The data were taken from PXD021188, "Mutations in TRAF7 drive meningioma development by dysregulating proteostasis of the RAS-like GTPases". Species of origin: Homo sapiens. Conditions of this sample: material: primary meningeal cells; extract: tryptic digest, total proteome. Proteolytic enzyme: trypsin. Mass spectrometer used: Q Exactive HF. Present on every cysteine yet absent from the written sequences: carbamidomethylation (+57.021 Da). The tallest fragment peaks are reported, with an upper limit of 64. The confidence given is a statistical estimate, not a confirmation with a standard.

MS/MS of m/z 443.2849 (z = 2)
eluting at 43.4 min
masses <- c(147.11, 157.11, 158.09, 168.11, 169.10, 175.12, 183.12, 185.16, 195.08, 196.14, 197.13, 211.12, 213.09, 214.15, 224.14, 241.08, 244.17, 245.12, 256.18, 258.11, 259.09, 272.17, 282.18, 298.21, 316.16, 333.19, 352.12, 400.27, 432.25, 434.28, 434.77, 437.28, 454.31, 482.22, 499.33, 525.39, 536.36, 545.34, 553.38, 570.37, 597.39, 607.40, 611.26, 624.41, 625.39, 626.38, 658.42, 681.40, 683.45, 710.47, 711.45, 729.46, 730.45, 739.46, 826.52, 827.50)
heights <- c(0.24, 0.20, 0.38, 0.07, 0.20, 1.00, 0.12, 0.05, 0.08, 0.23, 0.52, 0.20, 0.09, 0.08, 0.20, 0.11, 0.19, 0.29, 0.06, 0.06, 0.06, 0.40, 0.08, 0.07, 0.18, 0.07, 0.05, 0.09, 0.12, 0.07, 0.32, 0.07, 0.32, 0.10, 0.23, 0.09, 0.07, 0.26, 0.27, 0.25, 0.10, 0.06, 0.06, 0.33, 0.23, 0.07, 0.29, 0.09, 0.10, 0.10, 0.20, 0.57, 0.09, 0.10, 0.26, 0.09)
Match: RALIVASR
Estimated confidence: very strong
PTMs: none; Mass error: -0.4 ppm; Species: Homo sapiens
Peak assignments: y1-H2O (157.11), y1-NH3 (158.09), y1 (175.12), b2-NH3 (211.12), y2-NH3 (245.12), ALI internal (298.21), y3-NH3 (316.16), y3 (333.19), y4 (432.25), precursor-H2O++ (434.28), precursor-NH3++ (434.77), b4-NH3 (437.28), b4 (454.31), b5-NH3 (536.36), y5 (545.34), b5 (553.38), b6-NH3 (607.40), b6 (624.41), y6 (658.42), a7 (683.45), b7 (711.45), y7 (729.46)